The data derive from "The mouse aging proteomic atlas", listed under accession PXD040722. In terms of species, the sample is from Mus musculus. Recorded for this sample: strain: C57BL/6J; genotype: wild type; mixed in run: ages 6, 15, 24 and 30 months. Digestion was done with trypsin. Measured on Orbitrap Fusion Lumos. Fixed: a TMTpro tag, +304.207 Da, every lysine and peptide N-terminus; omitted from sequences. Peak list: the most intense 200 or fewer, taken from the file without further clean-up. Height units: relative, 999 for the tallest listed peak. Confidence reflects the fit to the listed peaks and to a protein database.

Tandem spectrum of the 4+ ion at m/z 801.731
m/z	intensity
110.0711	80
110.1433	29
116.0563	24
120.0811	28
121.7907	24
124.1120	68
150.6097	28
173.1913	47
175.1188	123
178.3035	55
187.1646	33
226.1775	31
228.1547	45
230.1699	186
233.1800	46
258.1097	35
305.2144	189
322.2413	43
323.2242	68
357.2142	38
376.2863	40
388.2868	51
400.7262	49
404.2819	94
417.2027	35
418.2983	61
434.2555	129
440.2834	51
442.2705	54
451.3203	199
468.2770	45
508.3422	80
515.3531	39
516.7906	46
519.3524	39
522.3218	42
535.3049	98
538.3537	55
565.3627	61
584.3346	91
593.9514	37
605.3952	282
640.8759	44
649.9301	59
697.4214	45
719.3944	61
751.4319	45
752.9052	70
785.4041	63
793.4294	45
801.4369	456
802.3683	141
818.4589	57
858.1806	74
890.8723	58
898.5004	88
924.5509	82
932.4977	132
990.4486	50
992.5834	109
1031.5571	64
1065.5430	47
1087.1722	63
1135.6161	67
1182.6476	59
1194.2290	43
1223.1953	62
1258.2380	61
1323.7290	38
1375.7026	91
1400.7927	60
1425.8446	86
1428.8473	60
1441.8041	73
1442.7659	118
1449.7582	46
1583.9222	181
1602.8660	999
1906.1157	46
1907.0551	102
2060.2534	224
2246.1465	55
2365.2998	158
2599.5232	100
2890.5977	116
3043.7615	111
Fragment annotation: 451.3203 (y1 +K); 508.3422 (y2 +G); 605.3952 (y3 +P); 519.3524 (y4^2 +K); 2060.2534 (y13); 1087.1722 (y14^2 +I); 858.1806 (y18^3); 434.2555 (b1 +E); 535.3049 (b2 +T); 719.3944 (b4 +PS); 818.4589 (b5 +V); 932.4977 (b6 +N); 1907.0551 (b15); 2599.5232 (b18 +FIK); 120.0811 (immonium F); 305.2144 (whole tag)
Candidate: ETPSVNVIPLPRPSDFIKPGK, secure, 99%
Formula: C129[13C]21H246N30[15N]6O39 | Matched intensity: 24% | Cleavages seen: 13 of 20 | From protein: Mast cell protease 4 (Mcpt4, P21812) | Taxon: Mus musculus | Order not shown by the fragments: P9-D15, F16-I17